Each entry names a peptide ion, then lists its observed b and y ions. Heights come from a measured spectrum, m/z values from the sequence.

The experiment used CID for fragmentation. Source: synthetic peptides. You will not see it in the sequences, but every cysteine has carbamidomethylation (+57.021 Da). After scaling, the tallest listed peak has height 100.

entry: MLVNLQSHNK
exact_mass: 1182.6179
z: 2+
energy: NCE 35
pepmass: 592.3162
data:
  245.13: 45  # b2
  261.16: 20  # y2
  307.16: 1  # y5++
  344.20: 24  # b3
  398.21: 12  # y3
  420.72: 9  # y7++
  458.24: 10  # b4
  462.24: 3  # b8++
  470.25: 96  # y8++
  485.25: 45  # y4
  519.26: 3  # b9++
  526.80: 32  # y9++
  571.33: 20  # b5
  613.31: 49  # y5
  699.39: 7  # b6
  726.39: 33  # y6
  786.42: 5  # b7
  840.43: 100  # y7
  923.48: 27  # b8
  939.50: 71  # y8
  1037.52: 9  # b9
  1052.58: 6  # y9

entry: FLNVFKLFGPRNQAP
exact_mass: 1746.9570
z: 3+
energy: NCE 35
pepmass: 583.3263
data:
  187.11: 1  # y2
  261.16: 3  # b2
  293.16: 1  # y5++
  341.69: 1  # y6++
  370.20: 1  # y7++
  375.20: 2  # b3
  375.22: 2  # b6++
  429.21: 1  # y4
  431.76: 1  # b7++
  443.73: 1  # y8++
  474.27: 2  # b4
  500.27: 1  # y9++
  505.30: 3  # b8++
  564.32: 2  # y10++
  585.31: 1  # y5
  621.34: 1  # b5
  637.85: 5  # y11++
  682.36: 1  # y6
  687.39: 4  # y12++
  717.41: 1  # b12++
  739.38: 2  # y7
  744.41: 26  # y13++
  749.43: 1  # b6
  781.44: 11  # b13++
  800.95: 2  # y14++
  816.95: 100  # b14++
  862.52: 1  # b7
  886.45: 1  # y8
  999.54: 1  # y9
  1009.59: 1  # b8
  1066.61: 1  # b9

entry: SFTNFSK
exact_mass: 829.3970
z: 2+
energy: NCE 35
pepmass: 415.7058
data:
  147.11: 1  # y1
  234.14: 2  # y2
  235.11: 34  # b2
  298.66: 1  # y5++
  336.16: 2  # b3
  372.19: 3  # y6++
  381.21: 2  # y3
  450.20: 1  # b4
  495.26: 5  # y4
  596.30: 100  # y5
  597.27: 30  # b5
  684.30: 1  # b6
  743.37: 1  # y6

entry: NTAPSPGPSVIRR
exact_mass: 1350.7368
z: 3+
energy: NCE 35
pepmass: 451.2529
data:
  166.11: 1  # y2++
  175.12: 1  # y1
  216.10: 23  # b2
  272.19: 1  # y4++
  287.14: 10  # b3
  315.71: 1  # y5++
  331.22: 1  # y2
  364.23: 1  # y6++
  384.19: 1  # b4
  441.27: 2  # y8++
  471.22: 1  # b5
  484.79: 2  # y9++
  533.31: 100  # y10++
  543.37: 1  # y4
  568.27: 1  # b6
  568.83: 82  # y11++
  619.35: 2  # y12++
  625.29: 3  # b7
  630.40: 1  # y5
  727.46: 1  # y6
  784.48: 1  # y7
  809.38: 1  # b9

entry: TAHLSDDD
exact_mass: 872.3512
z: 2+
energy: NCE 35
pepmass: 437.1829
data:
  134.04: 22  # y1
  173.09: 4  # b2
  212.12: 1  # b4++
  249.07: 21  # y2
  255.64: 1  # b5++
  310.15: 8  # b3
  313.15: 2  # b6++
  351.14: 1  # y6++
  364.10: 9  # y3
  370.66: 66  # b7++
  386.66: 2  # y7++
  423.24: 21  # b4
  451.13: 7  # y4
  510.27: 15  # b5
  564.21: 11  # y5
  625.29: 36  # b6
  701.27: 8  # y6
  740.32: 100  # b7
  772.31: 1  # y7

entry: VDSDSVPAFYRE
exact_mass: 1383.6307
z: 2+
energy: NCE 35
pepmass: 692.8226
data:
  215.10: 1  # b2
  302.13: 1  # b3
  304.16: 2  # y2
  391.70: 1  # y6++
  417.16: 3  # b4
  441.23: 1  # y7++
  467.22: 8  # y3
  484.75: 1  # y8++
  504.19: 5  # b5
  542.26: 1  # y9++
  603.26: 31  # b6
  614.29: 4  # y4
  619.30: 1  # b11++
  643.29: 1  # y11++
  685.33: 2  # y5
  700.31: 1  # b7
  771.35: 1  # b8
  782.38: 100  # y6
  881.45: 5  # y7
  918.42: 3  # b9
  968.48: 3  # y8
  1081.48: 1  # b10
  1083.51: 1  # y9
  1170.54: 3  # y10
  1237.58: 1  # b11
  1285.57: 1  # y11

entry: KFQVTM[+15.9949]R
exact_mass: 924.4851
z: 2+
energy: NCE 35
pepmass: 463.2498
data:
  175.12: 7  # y1
  252.15: 2  # b4++
  276.17: 19  # b2
  322.15: 3  # y2
  325.67: 2  # y5++
  376.19: 3  # b6++
  399.20: 12  # y6++
  404.23: 8  # b3
  423.20: 26  # y3
  503.30: 6  # b4
  522.27: 37  # y4
  604.35: 3  # b5
  650.33: 60  # y5
  751.38: 5  # b6
  797.40: 100  # y6

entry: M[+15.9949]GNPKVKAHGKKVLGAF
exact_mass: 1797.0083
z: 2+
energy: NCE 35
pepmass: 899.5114
data:
  294.14: 1  # y3
  319.11: 3  # b3
  407.23: 1  # y4
  416.16: 1  # b4
  506.30: 3  # y5
  518.77: 1  # b10++
  544.25: 2  # b5
  578.35: 1  # y11++
  582.82: 4  # b11++
  627.89: 1  # y12++
  634.39: 13  # y6
  643.32: 10  # b6
  646.87: 10  # b12++
  691.94: 1  # y13++
  696.40: 25  # b13++
  740.46: 28  # y14++
  752.94: 56  # b14++
  762.49: 6  # y7
  771.42: 8  # b7
  781.45: 25  # b15++
  797.48: 7  # y15++
  816.97: 100  # b16++
  819.51: 15  # y8
  825.99: 10  # y16++
  842.46: 5  # b8
  956.57: 15  # y9
  979.51: 12  # b9
  1027.60: 16  # y10
  1036.54: 3  # b10
  1155.70: 18  # y11
  1164.63: 10  # b11
  1254.77: 7  # y12
  1292.73: 5  # b12
  1382.86: 1  # y13
  1391.79: 1  # b13
  1479.92: 5  # y14
  1504.88: 1  # b14
  1650.98: 1  # y16

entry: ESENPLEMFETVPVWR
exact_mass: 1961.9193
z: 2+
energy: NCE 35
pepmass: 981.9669
data:
  346.12: 1  # b3
  361.20: 3  # y2
  460.17: 1  # b4
  517.28: 1  # y8++
  557.22: 100  # b5
  557.32: 100  # y4
  647.32: 1  # y10++
  656.39: 13  # y5
  670.30: 2  # b6
  752.39: 5  # y12++
  757.44: 14  # y6
  799.35: 8  # b7
  809.41: 2  # y13++
  873.93: 4  # y14++
  886.48: 20  # y7
  917.45: 8  # y15++
  930.39: 8  # b8
  1033.55: 22  # y8
  1077.46: 7  # b9
  1164.59: 21  # y9
  1206.50: 6  # b10
  1293.63: 8  # y10
  1307.55: 7  # b11
  1406.61: 28  # b12
  1406.71: 28  # y11
  1503.67: 10  # b13
  1503.77: 10  # y12
  1602.74: 4  # b14
  1617.81: 1  # y13
  1788.81: 1  # b15
  1833.88: 1  # y15

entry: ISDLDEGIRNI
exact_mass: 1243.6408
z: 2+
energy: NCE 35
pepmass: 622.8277
data:
  201.12: 8  # b2
  246.14: 12  # y2
  316.15: 26  # b3
  351.20: 1  # y6++
  402.25: 100  # y3
  408.71: 1  # y7++
  429.23: 13  # b4
  465.26: 2  # y8++
  500.26: 11  # b9++
  515.33: 15  # y4
  522.77: 9  # y9++
  544.26: 35  # b5
  557.28: 34  # b10++
  566.29: 15  # y10++
  572.35: 58  # y5
  673.30: 15  # b6
  701.39: 45  # y6
  730.33: 14  # b7
  816.42: 75  # y7
  843.41: 44  # b8
  929.51: 17  # y8
  999.51: 39  # b9
  1044.53: 34  # y9
  1113.55: 8  # b10
  1131.56: 16  # y10

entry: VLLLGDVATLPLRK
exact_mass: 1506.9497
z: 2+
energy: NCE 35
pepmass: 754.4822
data:
  213.16: 2  # b2
  303.21: 4  # y2
  326.24: 23  # b3
  416.30: 2  # y3
  439.33: 8  # b4
  449.30: 2  # y8++
  496.35: 7  # b5
  506.81: 1  # y9++
  513.35: 100  # y4
  535.32: 7  # y10++
  591.86: 33  # y11++
  611.38: 18  # b6
  626.43: 31  # y5
  648.41: 63  # y12++
  681.43: 2  # b13++
  704.95: 15  # y13++
  710.44: 17  # b7
  727.48: 51  # y6
  781.48: 8  # b8
  798.52: 75  # y7
  882.53: 11  # b9
  897.59: 55  # y8
  995.61: 8  # b10
  1012.61: 25  # y9
  1069.64: 84  # y10
  1092.67: 1  # b11
  1182.72: 26  # y11
  1205.75: 1  # b12
  1295.80: 11  # y12
  1361.85: 5  # b13
  1408.89: 1  # y13

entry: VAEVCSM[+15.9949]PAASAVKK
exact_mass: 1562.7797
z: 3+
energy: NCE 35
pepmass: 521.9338
data:
  147.11: 1  # y1
  171.11: 11  # b2
  187.64: 1  # y3++
  223.16: 1  # y4++
  266.68: 1  # y5++
  275.21: 1  # y2
  300.16: 9  # b3
  302.19: 1  # y6++
  337.71: 1  # y7++
  374.28: 1  # y3
  386.24: 5  # y8++
  399.22: 5  # b4
  445.31: 1  # y4
  459.76: 15  # y9++
  503.27: 10  # y10++
  532.35: 2  # y5
  559.25: 2  # b5
  583.29: 25  # y11++
  603.38: 3  # y6
  632.82: 30  # y12++
  646.29: 1  # b6
  674.42: 1  # y7
  697.34: 100  # y13++
  709.34: 1  # b14++
  732.86: 50  # y14++
  771.47: 6  # y8
  793.32: 2  # b7
  890.37: 1  # b8
  918.51: 1  # y9
  961.41: 1  # b9
  1005.54: 1  # y10
  1032.45: 1  # b10
  1119.48: 1  # b11
  1165.57: 1  # y11
  1190.52: 1  # b12
  1289.59: 1  # b13

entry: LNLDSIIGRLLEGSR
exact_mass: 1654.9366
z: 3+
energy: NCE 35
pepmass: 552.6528
data:
  175.12: 1  # y1
  224.61: 1  # y4++
  228.13: 15  # b2
  262.15: 1  # y2
  281.15: 1  # y5++
  319.17: 4  # y3
  337.70: 1  # y6++
  341.22: 4  # b3
  415.75: 1  # y7++
  444.26: 23  # y8++
  448.22: 9  # y4
  456.25: 5  # b4
  491.79: 1  # b9++
  500.80: 39  # y9++
  543.28: 3  # b5
  548.33: 1  # b10++
  557.34: 1  # y10++
  561.30: 3  # y5
  600.86: 19  # y11++
  604.87: 5  # b11++
  656.36: 3  # b6
  658.37: 26  # y12++
  669.39: 2  # b12++
  674.38: 1  # y6
  697.90: 1  # b13++
  714.91: 100  # y13++
  741.42: 2  # b14++
  769.45: 2  # b7
  771.93: 25  # y14++
  826.47: 1  # b8
  830.48: 1  # y7
  982.57: 1  # b9
  1095.65: 1  # b10
  1208.74: 1  # b11

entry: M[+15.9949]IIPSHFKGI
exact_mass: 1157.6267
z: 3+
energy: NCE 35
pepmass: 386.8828
data:
  132.10: 1  # y1
  159.11: 1  # y3++
  189.12: 2  # y2
  261.13: 12  # b2
  301.18: 12  # y5++
  317.22: 2  # y3
  344.69: 4  # y6++
  348.18: 5  # b6++
  374.21: 12  # b3
  393.22: 69  # y7++
  421.72: 1  # b7++
  449.76: 100  # y8++
  464.29: 12  # y4
  471.26: 1  # b4
  485.76: 2  # b8++
  506.30: 18  # y9++
  514.27: 9  # b9++
  558.30: 1  # b5
  601.35: 4  # y5
  688.38: 3  # y6
  695.35: 1  # b6
  785.43: 5  # y7
  842.42: 1  # b7
  898.51: 1  # y8